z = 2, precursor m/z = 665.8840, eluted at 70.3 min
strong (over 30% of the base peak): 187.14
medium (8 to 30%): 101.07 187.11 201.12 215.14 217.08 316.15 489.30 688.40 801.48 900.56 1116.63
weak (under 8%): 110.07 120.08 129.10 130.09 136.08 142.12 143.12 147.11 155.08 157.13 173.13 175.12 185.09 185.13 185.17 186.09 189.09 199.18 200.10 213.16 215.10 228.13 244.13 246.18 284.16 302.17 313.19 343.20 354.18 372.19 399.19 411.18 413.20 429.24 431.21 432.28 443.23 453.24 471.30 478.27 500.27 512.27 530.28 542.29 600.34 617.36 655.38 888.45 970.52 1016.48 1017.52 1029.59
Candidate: TISEVIAQGK(cm)VK (likely)
Precursor neutral mass: 1329.753 Da
Marked peaks:
* 187.14 = a2
* 215.14 = b2
* 1116.63 = y10
* 688.40 = y6
* 801.48 = y7
* 217.08 = internal-SE
* 316.15 = internal-SEV
* 489.30 = y4
* 900.56 = y8
* 101.07 = Q immonium
* 201.12 = internal-IS
* 173.13 = internal-IS-28
* 147.11 = y1
* 413.20 = b4-18
* 431.21 = b4
* 617.36 = y5
* 244.13 = internal-GK(cm)
* 302.17 = b3
* 129.10 = y1-18
* 1029.59 = y9
* 185.13 = internal-IA
* 429.24 = internal-ISEV
* 512.27 = b5-18
* 284.16 = b3-18
* 600.34 = y5-17
* 130.09 = y1-17
* 189.09 = internal-SE-28
* 372.19 = internal-QGK(cm)
* 313.19 = internal-IAQ
* 443.23 = internal-AQGK(cm)
* 246.18 = y2
* 432.28 = y3
* 200.10 = internal-AQ
* 185.17 = internal-VI-28
* 186.09 = internal-QG
* 213.16 = internal-VI
* 343.20 = internal-GK(cm)V
* 157.13 = internal-IA-28
* 530.28 = b5

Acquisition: The study covers Caenorhabditis elegans and Homo sapiens. Proteins were digested with trypsin. Spectra were acquired by HCD fragmentation; the instrument was Q Exactive HF.